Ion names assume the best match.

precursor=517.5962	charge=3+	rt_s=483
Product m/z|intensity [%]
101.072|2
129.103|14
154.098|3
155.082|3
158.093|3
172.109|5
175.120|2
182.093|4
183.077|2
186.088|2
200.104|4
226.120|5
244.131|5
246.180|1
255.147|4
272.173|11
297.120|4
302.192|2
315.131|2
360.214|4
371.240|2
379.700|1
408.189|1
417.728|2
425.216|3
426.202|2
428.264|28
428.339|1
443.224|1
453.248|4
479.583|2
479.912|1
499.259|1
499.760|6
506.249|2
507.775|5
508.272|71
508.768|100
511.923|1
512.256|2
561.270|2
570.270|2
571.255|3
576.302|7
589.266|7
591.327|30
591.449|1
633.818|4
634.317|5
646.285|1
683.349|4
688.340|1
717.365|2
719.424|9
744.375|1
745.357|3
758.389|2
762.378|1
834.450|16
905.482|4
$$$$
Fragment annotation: 158.093: a2, 175.120: y1, 186.088: b2, 479.583: y13^3, 499.259: y9-17^2, 507.775: y9^2, 511.923: p-17^3, 512.256: p-17^3+i, 576.302: y10^2, 633.818: y11^2, 634.317: y11^2+i, 683.349: y12^2
Candidates:
* NAVDHGIESPAERR - 90%
Mods: none
Chemical formula: C63H103N23O23
Backbone bonds with an ion: 6 of 13
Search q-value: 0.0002
Protein: Chemotaxis protein CheA (DEACI_0275, A0A8S0VYF8)
Protein positions: 467-480
Taxon: Acididesulfobacillus acetoxydans
Measured neutral mass: 1549.767 Da
Further peaks fit a co-eluting peptide: QADKYGVPR, charge 2, m/z 517.28; its peaks: 200.104: b2, 272.173: y2, 315.131: b3, 371.240: y3, 428.264: y4, 591.327: y5, 719.424: y6, 762.378: b7, 834.450: y7

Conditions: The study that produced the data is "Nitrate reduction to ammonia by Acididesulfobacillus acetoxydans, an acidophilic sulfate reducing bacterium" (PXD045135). The sample was sourced from Acididesulfobacillus acetoxydans. Sample details: strain: DSM 29876; material: cells; medium: anoxic basal medium with glycerol and yeast extract; time: mid-exponential phase; treatment: sulfate as electron acceptor (20 mM sulfate). Peptides were generated by digestion with trypsin. Recorded with HCD fragmentation (instrument: Orbitrap Exploris 480).